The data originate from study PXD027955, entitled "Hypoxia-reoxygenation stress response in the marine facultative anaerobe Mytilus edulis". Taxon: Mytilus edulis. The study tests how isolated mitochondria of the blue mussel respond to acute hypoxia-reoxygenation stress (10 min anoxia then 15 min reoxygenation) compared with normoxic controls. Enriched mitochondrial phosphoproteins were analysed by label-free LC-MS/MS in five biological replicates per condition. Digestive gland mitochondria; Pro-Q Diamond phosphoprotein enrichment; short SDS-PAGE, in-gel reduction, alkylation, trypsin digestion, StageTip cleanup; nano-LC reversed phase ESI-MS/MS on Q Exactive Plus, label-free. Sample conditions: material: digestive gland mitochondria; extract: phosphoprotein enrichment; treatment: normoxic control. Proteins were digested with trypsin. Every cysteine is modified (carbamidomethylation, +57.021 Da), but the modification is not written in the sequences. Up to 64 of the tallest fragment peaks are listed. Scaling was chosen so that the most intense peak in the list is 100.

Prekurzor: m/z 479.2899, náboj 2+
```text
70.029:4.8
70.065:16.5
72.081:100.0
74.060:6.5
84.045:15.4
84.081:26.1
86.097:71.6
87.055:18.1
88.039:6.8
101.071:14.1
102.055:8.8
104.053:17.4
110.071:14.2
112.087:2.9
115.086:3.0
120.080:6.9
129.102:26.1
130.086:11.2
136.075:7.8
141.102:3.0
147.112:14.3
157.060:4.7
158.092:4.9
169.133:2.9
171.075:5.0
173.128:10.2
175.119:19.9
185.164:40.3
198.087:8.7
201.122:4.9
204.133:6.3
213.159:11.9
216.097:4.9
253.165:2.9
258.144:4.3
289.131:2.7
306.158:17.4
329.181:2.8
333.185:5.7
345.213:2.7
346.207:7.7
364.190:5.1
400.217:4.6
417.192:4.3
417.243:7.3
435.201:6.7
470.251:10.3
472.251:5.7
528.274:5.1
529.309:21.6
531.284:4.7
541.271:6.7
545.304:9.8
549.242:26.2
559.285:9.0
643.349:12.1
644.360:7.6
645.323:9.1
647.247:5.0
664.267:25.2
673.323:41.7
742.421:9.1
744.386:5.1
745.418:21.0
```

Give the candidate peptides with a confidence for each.
LVTVQAAQK
How sure: near certain

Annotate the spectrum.
y1	147.112
y3	346.207
y4	417.243
y5	545.304
y7	745.418
b2	213.159
y1-H2O	129.102
y1-NH3	130.086
y2-NH3	258.144
y3-NH3	329.181
y4-NH3	400.217
y5-NH3	528.274
a2	185.164
imm. V	72.081
imm. T	74.060
imm. Q-NH3	84.045
imm. K-NH3	84.081
imm. L/I	86.097
imm. Q	101.071
Probable second peptide in the scan: QSVNPVTGR/2 at m/z 479.26, with y1 175.119, b2 216.097, y3 333.185, y5 529.309, y6 643.349, y7 742.421